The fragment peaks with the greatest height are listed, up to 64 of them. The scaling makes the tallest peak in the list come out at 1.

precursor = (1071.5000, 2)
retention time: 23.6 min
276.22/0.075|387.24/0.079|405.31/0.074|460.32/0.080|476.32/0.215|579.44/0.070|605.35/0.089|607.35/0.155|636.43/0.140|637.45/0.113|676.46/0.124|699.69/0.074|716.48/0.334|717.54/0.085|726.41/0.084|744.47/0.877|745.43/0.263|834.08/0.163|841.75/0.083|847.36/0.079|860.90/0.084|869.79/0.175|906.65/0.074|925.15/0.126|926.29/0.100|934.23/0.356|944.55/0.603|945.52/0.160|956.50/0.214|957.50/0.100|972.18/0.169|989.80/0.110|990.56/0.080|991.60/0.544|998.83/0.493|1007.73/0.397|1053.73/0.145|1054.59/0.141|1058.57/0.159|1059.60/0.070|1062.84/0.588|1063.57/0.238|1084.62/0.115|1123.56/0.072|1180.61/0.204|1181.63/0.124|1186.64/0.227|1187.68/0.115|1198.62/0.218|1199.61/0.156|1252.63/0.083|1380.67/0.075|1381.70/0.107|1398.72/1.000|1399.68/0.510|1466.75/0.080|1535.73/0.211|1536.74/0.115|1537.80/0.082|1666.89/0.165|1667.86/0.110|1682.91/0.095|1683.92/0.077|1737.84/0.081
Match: KAMEFHPDKNPGNAEAEEK
Estimated probability: 99%
PTMs: none; Calculated monoisotopic mass: 2140.9848 Da; Error: +0.3 ppm; Backbone bonds with an ion: 15 of 18; Precursor neutral mass: 2140.985 Da; Order not fixed by the main ion series: P7-D8, G12-N13, E18-K19
Annotated peaks: y2+ 276.22; y3-H2O+ 387.24; y3+ 405.31; b4+ 460.32; y4+ 476.32; a5+ 579.44; y5+ 605.35; b5+ 607.35; y6+ 676.46; a6+ 716.48; b6-H2O+ 726.41; b6+ 744.47; b6+ isotope 745.43; b15++ 834.08; y8+ 847.36; y16++ 906.65; b17++ 934.23; y9+ 944.55; y9+ isotope 945.52; b8+ 956.50; b8+ isotope 957.50; y17++ 972.18; b18++ or y18-H2O++ 998.83; y18++ 1007.73; y10+ 1058.57; y10+ isotope 1059.60; precursor-H2O++ 1062.84; b9+ 1084.62; b10-H2O+ 1180.61; y11+ 1186.64; y11+ isotope 1187.68; b10+ 1198.62; b10+ isotope 1199.61; y13-H2O+ 1380.67; y13-NH3+ 1381.70; y13+ 1398.72; y13+ isotope 1399.68; b13+ 1466.75; y14+ 1535.73; y14+ isotope 1536.74; b14+ 1537.80; b15+ 1666.89; b15+ isotope 1667.86; y15+ 1682.91; y15+ isotope 1683.92; b16+ 1737.84

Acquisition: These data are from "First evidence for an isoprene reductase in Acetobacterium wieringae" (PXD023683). Pooled cell aggregates bead-beaten, 30 kDa filter washed, FASP with DTT/iodoacetamide and trypsin; nanoLC C18 30 min gradient, Orbitrap Fusion Lumos positive ESI data-dependent acquisition, label-free. The digesting enzyme was trypsin. MS/MS on Orbitrap Fusion Lumos, fragmentation by HCD. Low-resolution MS/MS; allow 0.5 m/z on fragment masses.